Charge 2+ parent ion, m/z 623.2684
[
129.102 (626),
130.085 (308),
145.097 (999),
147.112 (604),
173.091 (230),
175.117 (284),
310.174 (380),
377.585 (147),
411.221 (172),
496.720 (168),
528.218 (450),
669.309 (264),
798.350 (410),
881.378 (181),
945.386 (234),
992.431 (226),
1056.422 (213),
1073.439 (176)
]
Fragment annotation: 147.112 [y1], 310.174 [y2], 411.221 [y3], 669.309 [y5], 798.350 [y6], 945.386 [y7], 1073.439 [y8], 173.091 [b2], 129.102 [y1-H2O], 130.085 [y1-NH3], 1056.422 [y8-NH3], 528.218 [y8-H2O++], 145.097 [a2]
Putative peptide: TAQM[+15.9949]EEETYK
Certainty: 0.99
Molecular formula: C51H80N12O22S
Precursor error: -0.7 ppm
Cleavages seen: 7 of 9
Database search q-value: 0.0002
Observed mass: 1244.522 Da
Order not fixed by the main ion series: T1-A2

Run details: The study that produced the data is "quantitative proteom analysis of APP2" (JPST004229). The material is from Arabidopsis thaliana. The proteins had been digested by trypsin. Spectra were recorded on Orbitrap Exploris 480 using HCD fragmentation.